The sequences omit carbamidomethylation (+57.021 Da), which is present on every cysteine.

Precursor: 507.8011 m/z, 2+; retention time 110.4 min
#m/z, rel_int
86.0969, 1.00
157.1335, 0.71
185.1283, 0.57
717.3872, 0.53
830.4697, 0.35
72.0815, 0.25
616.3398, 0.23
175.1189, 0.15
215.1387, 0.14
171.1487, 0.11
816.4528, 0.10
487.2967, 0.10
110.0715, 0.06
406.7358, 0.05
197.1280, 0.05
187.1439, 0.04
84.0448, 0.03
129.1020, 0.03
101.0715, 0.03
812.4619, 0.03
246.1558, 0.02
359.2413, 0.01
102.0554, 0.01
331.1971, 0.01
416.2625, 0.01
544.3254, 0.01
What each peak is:
ion	m/z
y1	175.1189
y2	246.1558
y3	359.2413
y4	487.2967
y5	616.3398
y6	717.3872
y7	830.4697
b2	185.1283
y7-18	812.4619
y7-18^2	406.7358
a2	157.1335
internal LT-28	187.1439
internal LT-18	197.1280
internal LT	215.1387
imm E-18	84.0448
imm L/I	86.0969
imm Q	101.0715
imm E	102.0554
Proposed sequence: ALLTEQLAR
Match confidence: 99%
Next best: none
Modifications: none
Molecular formula: C44H79N13O14
Mass error: +0.7 ppm
Intensity explained: 87%
Organism: Pseudomonas putida
Measured neutral mass: 1013.588 Da

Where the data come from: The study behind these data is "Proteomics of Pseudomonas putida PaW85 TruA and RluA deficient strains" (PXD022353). Sample organism: Pseudomonas putida KT2440. The sample: strain: PaW85 (KT2440 isogenic); material: whole cells; genotype: truA deletion; medium: M9 glucose + casamino acids; time: mid-log phase. The protease used was trypsin. Mass spectrometer: LTQ Orbitrap XL.